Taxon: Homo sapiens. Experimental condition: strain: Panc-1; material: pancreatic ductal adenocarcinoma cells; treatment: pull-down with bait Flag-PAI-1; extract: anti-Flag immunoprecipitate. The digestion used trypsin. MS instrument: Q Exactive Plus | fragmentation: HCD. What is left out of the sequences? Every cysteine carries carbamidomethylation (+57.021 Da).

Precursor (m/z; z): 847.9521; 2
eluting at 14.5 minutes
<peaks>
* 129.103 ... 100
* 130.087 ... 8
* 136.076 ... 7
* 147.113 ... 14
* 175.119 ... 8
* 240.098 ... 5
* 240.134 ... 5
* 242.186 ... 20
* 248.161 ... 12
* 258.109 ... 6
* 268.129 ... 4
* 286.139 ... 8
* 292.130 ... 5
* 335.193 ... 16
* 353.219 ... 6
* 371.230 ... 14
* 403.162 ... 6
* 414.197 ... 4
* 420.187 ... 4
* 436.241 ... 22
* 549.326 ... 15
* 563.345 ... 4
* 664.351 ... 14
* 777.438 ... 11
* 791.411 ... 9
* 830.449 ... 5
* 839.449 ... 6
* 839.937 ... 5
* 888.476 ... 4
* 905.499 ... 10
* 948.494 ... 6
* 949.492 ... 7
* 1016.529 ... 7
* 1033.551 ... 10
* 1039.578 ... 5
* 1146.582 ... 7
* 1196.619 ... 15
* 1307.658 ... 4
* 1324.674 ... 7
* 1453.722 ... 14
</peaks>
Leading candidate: LKEQYQQLDITSTK
Posterior probability: 99%
Competing matches: none in contention
Chemical formula: C74H123N19O26
Calculated monoisotopic mass: 1693.8887 Da
Error: +0.6 ppm
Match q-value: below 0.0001
Protein match: Girdin (CCDC88A, Q3V6T2)
Position in protein: 1292-1305
Measured neutral mass: 1693.890 Da
Peaks accounted for: y1-H2O+ 129.103, y4+ 436.241, b2+ 242.186, y3+ 335.193, y5+ 549.326, y10+ 1196.619, y12+ 1453.722, b3+ 371.230, y1+ 147.113, y6+ 664.351, y2+ 248.161, y7+ 777.438, y9+ 1033.551, y8+ 905.499, y13++ 791.411, y1-NH3+ 130.087, y9-NH3+ 1016.529, y11+ 1324.674, imm. Y 136.076, b9+ 1146.582, int EQ 258.109, b3-H2O+ 353.219, int EQ-H2O 240.098, int QY 292.130, int QYQ 420.187, y8-NH3+ 888.476, y11-NH3+ 1307.658